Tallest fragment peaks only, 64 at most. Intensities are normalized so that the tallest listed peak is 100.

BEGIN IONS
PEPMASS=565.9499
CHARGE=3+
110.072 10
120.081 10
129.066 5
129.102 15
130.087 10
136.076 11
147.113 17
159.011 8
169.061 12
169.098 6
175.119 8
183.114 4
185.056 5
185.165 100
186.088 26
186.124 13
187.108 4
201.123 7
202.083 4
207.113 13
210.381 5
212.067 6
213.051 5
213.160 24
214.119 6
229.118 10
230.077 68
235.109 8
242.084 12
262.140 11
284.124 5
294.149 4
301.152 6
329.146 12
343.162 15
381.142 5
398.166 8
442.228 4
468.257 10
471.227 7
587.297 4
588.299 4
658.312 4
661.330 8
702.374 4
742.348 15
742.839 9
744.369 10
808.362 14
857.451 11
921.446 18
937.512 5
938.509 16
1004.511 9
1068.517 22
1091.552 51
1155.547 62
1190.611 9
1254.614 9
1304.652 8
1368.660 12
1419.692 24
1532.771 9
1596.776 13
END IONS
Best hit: VLDNVSFIM[Oxidation]NREDK (very high, 99%)
Theoretical neutral mass: 1694.8298 Da
From protein: Uncharacterized ABC transporter ATP-binding protein YkpA (ykpA, O31716)
Protein's organism: Bacillus subtilis
Residues the ladder does not order: N10-E12
Fragment matches:
  147.113 y1
  262.140 y2
  661.330 y5
  808.362 y6
  921.446 y7
  1068.517 y8
  1155.547 y9
  1254.614 y10
  1368.660 y11
  742.348 y12(2+)
  1596.776 y13
  213.160 b2
  442.228 b4
  129.102 y1-H2O
  130.087 y1-NH3
  744.369 y6-CH4SO
  857.451 y7-CH4SO
  1004.511 y8-CH4SO
  1091.552 y9-CH4SO
  1190.611 y10-CH4SO
  1304.652 y11-CH4SO
  1419.692 y12-CH4SO
  1532.771 y13-CH4SO
  185.165 a2
  169.098 int. VS-H2O
  186.124 int. NV-CO
  187.108 int. VS
  201.123 int. LD-CO
  202.083 int. DN-CO
  207.113 int. SF-CO
  214.119 int. NV
  229.118 int. LD
  230.077 int. DN
  235.109 int. SF
  301.152 int. NVS
  329.146 int. DNV
  343.162 int. LDN
  120.081 immonium F

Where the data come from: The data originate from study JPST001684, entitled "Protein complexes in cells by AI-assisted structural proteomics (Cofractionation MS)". Biological source: Bacillus subtilis subsp. subtilis str. 168. The digestion used trypsin. For these measurements the instrument was Q Exactive.